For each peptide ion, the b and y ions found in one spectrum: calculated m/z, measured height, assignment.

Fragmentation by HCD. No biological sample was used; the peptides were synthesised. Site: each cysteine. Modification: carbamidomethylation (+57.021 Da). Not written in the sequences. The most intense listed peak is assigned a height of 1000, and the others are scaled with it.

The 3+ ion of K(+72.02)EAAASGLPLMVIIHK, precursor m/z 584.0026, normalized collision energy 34
1. [147.113]=169 [y1]
2. [284.172]=539 [y2]
3. [330.166]=229 [b2]
4. [397.256]=317 [y3]
5. [400.711]=27 [b8++]
6. [401.203]=271 [b3]
7. [427.270]=30 [y7++]
8. [449.237]=68 [b9++]
9. [472.240]=187 [b4]
10. [475.796]=534 [y8++]
11. [505.779]=23 [b10++]
12. [510.340]=306 [y4]
13. [543.277]=115 [b5]
14. [609.408]=403 [y5]
15. [630.309]=26 [b6]
16. [687.331]=557 [b7]
17. [740.449]=850 [y6]
18. [800.415]=352 [b8]
19. [853.533]=411 [y7]
20. [950.586]=1000 [y8]
21. [1010.552]=22 [b10]
22. [1120.691]=37 [y10]
23. [1207.723]=34 [y11]

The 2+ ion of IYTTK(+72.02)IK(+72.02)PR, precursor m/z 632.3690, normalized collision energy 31
1. [175.119]=417 [y1]
2. [272.172]=606 [y2]
3. [277.155]=467 [b2]
4. [378.202]=91 [b3]
5. [393.248]=123 [y5++]
6. [443.771]=124 [y6++]
7. [472.288]=540 [y3]
8. [479.250]=26 [b4]
9. [494.295]=17 [y7++]
10. [575.827]=13 [y8++]
11. [585.372]=663 [y4]
12. [679.366]=22 [b5]
13. [785.488]=449 [y5]
14. [792.450]=12 [b6]
15. [886.536]=479 [y6]
16. [987.583]=1000 [y7]
17. [992.566]=9 [b7]
18. [1150.647]=197 [y8]

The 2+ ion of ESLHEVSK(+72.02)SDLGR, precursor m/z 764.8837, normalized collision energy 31
1. [175.119]=752 [y1]
2. [217.082]=125 [b2]
3. [232.140]=92 [y2]
4. [330.166]=40 [b3]
5. [345.224]=688 [y3]
6. [348.172]=109 [b6++]
7. [460.251]=120 [y4]
8. [467.225]=468 [b4]
9. [491.746]=10 [b8++]
10. [547.283]=292 [y5]
11. [596.267]=508 [b5]
12. [600.304]=1000 [y10++]
13. [656.846]=149 [y11++]
14. [695.336]=258 [b6]
15. [700.362]=162 [y12++]
16. [782.368]=34 [b7]
17. [834.432]=912 [y7]
18. [933.500]=918 [y8]
19. [982.484]=57 [b8]
20. [1062.543]=939 [y9]
21. [1069.516]=25 [b9]
22. [1184.543]=72 [b10]
23. [1199.601]=227 [y10]
24. [1312.686]=30 [y11]
25. [1354.649]=5 [b12]

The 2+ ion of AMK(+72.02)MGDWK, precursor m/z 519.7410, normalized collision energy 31
1. [147.113]=413 [y1]
2. [203.085]=167 [b2]
3. [267.624]=12 [b4++]
4. [333.192]=1000 [y2]
5. [403.201]=524 [b3]
6. [418.702]=122 [y6++]
7. [448.219]=77 [y3]
8. [484.222]=272 [y7++]
9. [505.241]=437 [y4]
10. [534.241]=23 [b4]
11. [591.263]=15 [b5]
12. [636.281]=953 [y5]
13. [706.290]=25 [b6]
14. [836.397]=887 [y6]
15. [967.438]=53 [y7]

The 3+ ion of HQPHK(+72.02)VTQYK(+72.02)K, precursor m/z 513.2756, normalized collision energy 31
1. [147.113]=366 [y1]
2. [250.622]=27 [b4++]
3. [266.125]=400 [b2]
4. [347.229]=293 [y2]
5. [350.680]=1000 [b5++]
6. [363.178]=104 [b3]
7. [400.214]=198 [b6++]
8. [500.236]=223 [b4]
9. [510.292]=90 [y3]
10. [514.767]=166 [b8++]
11. [519.795]=11 [y7++]
12. [588.325]=238 [y8++]
13. [596.299]=27 [b9++]
14. [636.851]=29 [y9++]
15. [638.351]=57 [y4]
16. [696.357]=9 [b10++]
17. [700.353]=111 [b5]
18. [700.880]=9 [y10++]
19. [739.398]=499 [y5]
20. [799.421]=89 [b6]
21. [838.467]=228 [y6]
22. [1028.527]=48 [b8]
23. [1038.583]=160 [y7]
24. [1191.591]=75 [b9]

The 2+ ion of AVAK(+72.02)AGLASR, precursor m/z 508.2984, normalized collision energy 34
1. [171.113]=328 [b2]
2. [175.119]=80 [y1]
3. [242.150]=82 [b3]
4. [262.151]=40 [y2]
5. [333.188]=76 [y3]
6. [387.727]=78 [y7++]
7. [423.246]=34 [y8++]
8. [442.266]=42 [b4]
9. [446.272]=43 [y4]
10. [503.294]=489 [y5]
11. [513.303]=19 [b5]
12. [574.331]=1000 [y6]
13. [774.447]=323 [y7]
14. [841.478]=5 [b9]
15. [845.484]=815 [y8]
16. [944.552]=11 [y9]

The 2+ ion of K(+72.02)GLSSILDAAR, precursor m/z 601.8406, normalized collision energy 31
1. [175.119]=251 [y1]
2. [246.156]=71 [y2]
3. [258.145]=772 [b2]
4. [317.193]=329 [y3]
5. [329.692]=2 [b6++]
6. [329.698]=2 [y6++]
7. [371.229]=784 [b3]
8. [432.220]=267 [y4]
9. [458.261]=93 [b4]
10. [545.304]=294 [y5]
11. [658.377]=281 [b6]
12. [658.388]=281 [y6]
13. [745.420]=575 [y7]
14. [832.452]=1000 [y8]
15. [945.536]=466 [y9]
16. [1002.558]=487 [y10]

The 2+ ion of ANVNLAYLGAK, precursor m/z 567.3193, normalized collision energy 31
1. [147.113]=477 [y1]
2. [186.087]=1000 [b2]
3. [218.150]=205 [y2]
4. [275.171]=213 [y3]
5. [276.163]=49 [y5++]
6. [285.156]=99 [b3]
7. [388.255]=167 [y4]
8. [399.199]=27 [b4]
9. [425.245]=16 [y8++]
10. [512.283]=32 [b5]
11. [531.801]=5 [y10++]
12. [551.319]=268 [y5]
13. [583.320]=8 [b6]
14. [622.356]=305 [y6]
15. [735.440]=202 [y7]
16. [746.383]=6 [b7]
17. [849.483]=396 [y8]
18. [859.467]=10 [b8]
19. [948.551]=156 [y9]

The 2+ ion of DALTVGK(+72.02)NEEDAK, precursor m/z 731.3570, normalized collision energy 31
1. [147.113]=426 [y1]
2. [187.071]=500 [b2]
3. [218.150]=218 [y2]
4. [300.155]=261 [b3]
5. [333.177]=169 [y3]
6. [379.208]=12 [b7++]
7. [401.203]=292 [b4]
8. [436.230]=37 [b8++]
9. [481.725]=21 [y8++]
10. [500.271]=16 [b5]
11. [531.259]=104 [y9++]
12. [581.783]=30 [y10++]
13. [591.262]=116 [y5]
14. [705.305]=380 [y6]
15. [757.409]=42 [b7]
16. [871.452]=30 [b8]
17. [905.421]=151 [y7]
18. [962.443]=1000 [y8]
19. [1061.511]=441 [y9]
20. [1129.537]=8 [b10]
21. [1162.559]=353 [y10]
22. [1275.643]=6 [y11]
23. [1315.601]=5 [b12]

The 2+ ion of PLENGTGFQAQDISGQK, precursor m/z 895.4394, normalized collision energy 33
1. [147.113]=247 [y1]
2. [211.144]=1000 [b2]
3. [332.193]=269 [y3]
4. [340.187]=507 [b3]
5. [419.225]=791 [y4]
6. [532.309]=367 [y5]
7. [647.336]=365 [y6]
8. [775.394]=325 [y7]
9. [846.432]=597 [y8]
10. [974.490]=216 [y9]
11. [1121.559]=278 [y10]
12. [1178.580]=401 [y11]
13. [1279.628]=187 [y12]
14. [1336.649]=432 [y13]

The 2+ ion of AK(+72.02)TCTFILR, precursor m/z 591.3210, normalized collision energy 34
1. [175.119]=486 [y1]
2. [272.160]=1000 [b2]
3. [288.203]=297 [y2]
4. [373.208]=332 [b3]
5. [401.287]=221 [y3]
6. [504.265]=12 [b8++]
7. [548.355]=383 [y4]
8. [649.403]=644 [y5]